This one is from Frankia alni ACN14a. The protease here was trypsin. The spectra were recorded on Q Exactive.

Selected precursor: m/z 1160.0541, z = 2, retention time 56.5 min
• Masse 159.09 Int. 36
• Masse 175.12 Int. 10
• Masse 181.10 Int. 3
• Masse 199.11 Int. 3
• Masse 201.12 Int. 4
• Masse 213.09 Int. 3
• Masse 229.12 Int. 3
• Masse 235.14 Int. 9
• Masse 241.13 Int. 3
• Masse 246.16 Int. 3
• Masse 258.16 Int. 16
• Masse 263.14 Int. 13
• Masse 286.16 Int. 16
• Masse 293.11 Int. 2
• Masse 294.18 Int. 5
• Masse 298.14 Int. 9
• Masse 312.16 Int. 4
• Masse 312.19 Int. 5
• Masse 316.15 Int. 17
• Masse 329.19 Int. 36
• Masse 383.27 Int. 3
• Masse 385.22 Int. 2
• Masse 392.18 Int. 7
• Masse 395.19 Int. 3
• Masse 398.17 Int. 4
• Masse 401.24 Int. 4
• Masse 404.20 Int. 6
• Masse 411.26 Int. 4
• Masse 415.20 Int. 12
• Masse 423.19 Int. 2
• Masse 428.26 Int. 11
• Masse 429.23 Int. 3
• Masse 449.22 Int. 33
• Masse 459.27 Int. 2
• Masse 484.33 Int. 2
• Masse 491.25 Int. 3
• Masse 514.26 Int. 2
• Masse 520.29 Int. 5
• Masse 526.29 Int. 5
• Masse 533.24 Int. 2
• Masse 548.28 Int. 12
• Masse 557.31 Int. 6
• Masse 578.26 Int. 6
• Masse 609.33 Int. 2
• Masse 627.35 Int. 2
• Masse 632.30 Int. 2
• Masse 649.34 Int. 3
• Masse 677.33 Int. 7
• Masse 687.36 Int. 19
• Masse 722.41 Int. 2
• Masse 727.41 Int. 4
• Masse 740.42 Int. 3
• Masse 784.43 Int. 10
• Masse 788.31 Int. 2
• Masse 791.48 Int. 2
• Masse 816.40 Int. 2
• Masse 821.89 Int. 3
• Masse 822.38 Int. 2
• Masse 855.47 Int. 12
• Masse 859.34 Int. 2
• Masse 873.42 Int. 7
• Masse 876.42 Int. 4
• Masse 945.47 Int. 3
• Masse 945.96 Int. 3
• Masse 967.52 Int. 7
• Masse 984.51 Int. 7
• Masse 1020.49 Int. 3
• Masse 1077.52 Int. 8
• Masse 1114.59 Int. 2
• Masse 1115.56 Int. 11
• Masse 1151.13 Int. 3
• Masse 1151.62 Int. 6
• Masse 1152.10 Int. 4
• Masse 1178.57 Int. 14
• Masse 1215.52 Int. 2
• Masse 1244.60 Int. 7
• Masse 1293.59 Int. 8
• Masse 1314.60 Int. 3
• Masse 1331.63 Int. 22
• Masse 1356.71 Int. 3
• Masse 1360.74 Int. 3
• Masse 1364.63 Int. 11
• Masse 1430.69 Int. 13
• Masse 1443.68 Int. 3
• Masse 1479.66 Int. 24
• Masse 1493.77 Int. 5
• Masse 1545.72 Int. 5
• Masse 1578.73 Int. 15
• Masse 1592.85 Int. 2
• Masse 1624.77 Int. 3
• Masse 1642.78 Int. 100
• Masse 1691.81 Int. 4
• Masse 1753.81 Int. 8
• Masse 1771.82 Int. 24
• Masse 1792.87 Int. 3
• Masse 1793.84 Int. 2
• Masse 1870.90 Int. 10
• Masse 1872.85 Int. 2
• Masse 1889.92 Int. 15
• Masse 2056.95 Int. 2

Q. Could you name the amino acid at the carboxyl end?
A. Arginine, R.

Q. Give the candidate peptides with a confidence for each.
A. YVWVEPDVSEMEAGGIEVPGR [99%]

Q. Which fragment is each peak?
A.
| m/z | ion |
|---|---|
| 1642.78 | y16 |
| 159.09 | imm(W) |
| 329.19 | y3 |
| 449.22 | b3 |
| 1771.82 | y17 |
| 1331.63 | y13 |
| 316.15 | int(VSE) |
| 286.16 | int(VW) |
| 258.16 | int(VW-CO) |
| 1430.69 | y14 |
| 263.14 | b2 |
| 548.28 | b4 |
| 855.47 | y9 |
| 415.20 | int(WVE) |
| 1115.56 | y11 |
| 428.26 | y4 |
| 784.43 | y8 |
| 175.12 | y1 |
| 1870.90 | y18 |
| 235.14 | a2 |
| 298.14 | int(VSE-H2O) |
| 1753.81 | y17-H2O |
| 1244.60 | y12 |
| 984.51 | y10 |
| 677.33 | b5 |
| 557.31 | y5 |
| 1545.72 | y15 |
| 520.29 | a4 |
| 312.16 | int(PDV) |
| 727.41 | y7 |
| 201.12 | int(VE-CO) |
| 1624.77 | y16-H2O |
| 821.89 | y16++ |
| 1314.60 | y13-NH3 |
| 213.09 | int(PD) |
| 229.12 | int(VE) |
| 649.34 | a5 |
| 385.22 | int(VWV) |
| 514.26 | int(VWVE) |
| 2056.95 | y19 |

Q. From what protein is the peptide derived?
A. Methyltransferase (Methylase) putative signal peptide (FRAAL5975, Q0RD73), residues 75 to 95.